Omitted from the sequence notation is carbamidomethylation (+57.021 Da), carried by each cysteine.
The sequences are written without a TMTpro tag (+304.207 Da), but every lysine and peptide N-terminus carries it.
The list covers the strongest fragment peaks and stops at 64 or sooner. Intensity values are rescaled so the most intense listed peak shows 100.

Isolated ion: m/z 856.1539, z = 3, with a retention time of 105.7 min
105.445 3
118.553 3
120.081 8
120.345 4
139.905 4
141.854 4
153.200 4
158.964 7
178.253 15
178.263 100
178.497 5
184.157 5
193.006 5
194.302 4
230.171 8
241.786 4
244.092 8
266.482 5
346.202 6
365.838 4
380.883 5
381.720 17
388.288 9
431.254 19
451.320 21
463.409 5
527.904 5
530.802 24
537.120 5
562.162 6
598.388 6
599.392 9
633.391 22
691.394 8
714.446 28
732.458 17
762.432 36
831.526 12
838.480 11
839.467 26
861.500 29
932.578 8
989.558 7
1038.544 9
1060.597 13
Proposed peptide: SGELAVQALDQFATVVE[Dehydrated]AK, 0.85
Molecular formula: C103[13C]14H190N24[15N]4O35 | Error: +3.9 ppm | Bond coverage: 10 of 18 | Neutral mass: 2565.440 Da
Peaks accounted for: {"b5": 762.432, "b6": 861.500, "y4-H2O": 714.446, "y3": 633.391, "y1": 451.320, "b2-H2O": 431.254, "y4": 732.458, "b8": 1060.597, "y5": 831.526, "internal DQ": 244.092, "y6": 932.578, "b4": 691.394, "imm(F)": 120.081, "b7": 989.558}

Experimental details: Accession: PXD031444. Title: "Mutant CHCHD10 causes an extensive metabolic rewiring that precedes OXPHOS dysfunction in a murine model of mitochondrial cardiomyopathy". The biological material was derived from Mus musculus. The sample: material: heart. The peptides come from proteins digested with trypsin. Instrument: Orbitrap Fusion Lumos, HCD.